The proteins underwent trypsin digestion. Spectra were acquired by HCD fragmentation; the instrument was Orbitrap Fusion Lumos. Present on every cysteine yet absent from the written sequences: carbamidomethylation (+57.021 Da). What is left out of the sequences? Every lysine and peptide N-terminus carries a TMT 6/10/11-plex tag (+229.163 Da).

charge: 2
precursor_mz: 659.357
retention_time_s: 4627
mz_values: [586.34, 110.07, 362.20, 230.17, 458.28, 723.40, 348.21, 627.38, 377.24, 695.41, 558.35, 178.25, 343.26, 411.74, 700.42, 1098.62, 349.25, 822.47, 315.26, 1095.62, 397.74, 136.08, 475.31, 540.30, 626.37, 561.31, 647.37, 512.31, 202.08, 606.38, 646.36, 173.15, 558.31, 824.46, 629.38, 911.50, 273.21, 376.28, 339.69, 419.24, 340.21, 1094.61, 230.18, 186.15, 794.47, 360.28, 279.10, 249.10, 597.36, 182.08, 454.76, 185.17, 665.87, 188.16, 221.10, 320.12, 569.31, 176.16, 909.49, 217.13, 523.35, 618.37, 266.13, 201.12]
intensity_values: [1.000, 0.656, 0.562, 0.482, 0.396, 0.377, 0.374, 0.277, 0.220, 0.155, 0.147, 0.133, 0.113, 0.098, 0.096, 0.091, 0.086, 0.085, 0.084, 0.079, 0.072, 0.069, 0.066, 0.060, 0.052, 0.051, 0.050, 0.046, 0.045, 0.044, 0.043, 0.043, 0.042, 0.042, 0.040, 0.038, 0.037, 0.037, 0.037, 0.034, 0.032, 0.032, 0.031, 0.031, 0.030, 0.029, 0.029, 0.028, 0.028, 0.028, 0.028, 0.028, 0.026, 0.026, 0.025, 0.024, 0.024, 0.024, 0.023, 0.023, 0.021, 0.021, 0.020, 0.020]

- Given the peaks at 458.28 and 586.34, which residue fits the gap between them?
  The step is 128.06; glutamine (Q) has residue mass 128.06 and matches it.

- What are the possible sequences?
  IDQHVISNY, 0.95

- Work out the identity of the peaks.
  586.34 [b3], 110.07 [imm. H], 362.20 [b4(2+)], 230.17 [cleaved tag], 458.28 [b2], 723.40 [b4], 695.41 [a4], 558.35 [a3], 343.26 [b1], 411.74 [b5(2+)], 822.47 [b5], 315.26 [a1], 136.08 [imm. Y], 202.08 [int(SN)], 794.47 [a5], 279.10 [y2-17], 182.08 [y1], 569.31 [b3-17], 266.13 [int(QH)], 201.12 [int(IS)]